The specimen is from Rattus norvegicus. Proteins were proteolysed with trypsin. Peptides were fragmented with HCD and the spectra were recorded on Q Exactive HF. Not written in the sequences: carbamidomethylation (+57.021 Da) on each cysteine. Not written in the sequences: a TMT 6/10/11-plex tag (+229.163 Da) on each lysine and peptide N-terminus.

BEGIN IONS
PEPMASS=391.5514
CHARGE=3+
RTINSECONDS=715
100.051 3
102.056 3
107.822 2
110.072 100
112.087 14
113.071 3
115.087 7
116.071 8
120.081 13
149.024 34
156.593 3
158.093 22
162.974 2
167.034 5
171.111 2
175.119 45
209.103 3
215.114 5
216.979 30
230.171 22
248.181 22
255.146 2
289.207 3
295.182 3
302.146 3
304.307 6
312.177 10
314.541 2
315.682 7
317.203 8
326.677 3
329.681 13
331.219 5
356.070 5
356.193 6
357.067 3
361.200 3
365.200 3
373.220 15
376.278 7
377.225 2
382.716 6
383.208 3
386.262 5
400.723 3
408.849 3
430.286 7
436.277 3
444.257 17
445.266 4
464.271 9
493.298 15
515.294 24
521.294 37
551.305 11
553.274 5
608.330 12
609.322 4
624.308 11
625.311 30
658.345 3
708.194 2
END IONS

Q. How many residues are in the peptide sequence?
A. Number of residues: 9.

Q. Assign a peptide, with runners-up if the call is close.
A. GSFHAAPTR
Certainty: 95%

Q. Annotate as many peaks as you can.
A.
m/z 110.072: immonium H
m/z 112.087: immonium R-NH3
m/z 120.081: immonium F
m/z 158.093: y1-NH3
m/z 175.119: y1
m/z 209.103: int HA
m/z 230.171: whole tag
m/z 326.677: y6(2+)
m/z 329.681: b4(2+)
m/z 356.193: y3-NH3
m/z 365.200: b5(2+)
m/z 373.220: y3
m/z 400.723: b6(2+)
m/z 444.257: y4
m/z 493.298: a3
m/z 515.294: y5
m/z 521.294: b3
m/z 658.345: b4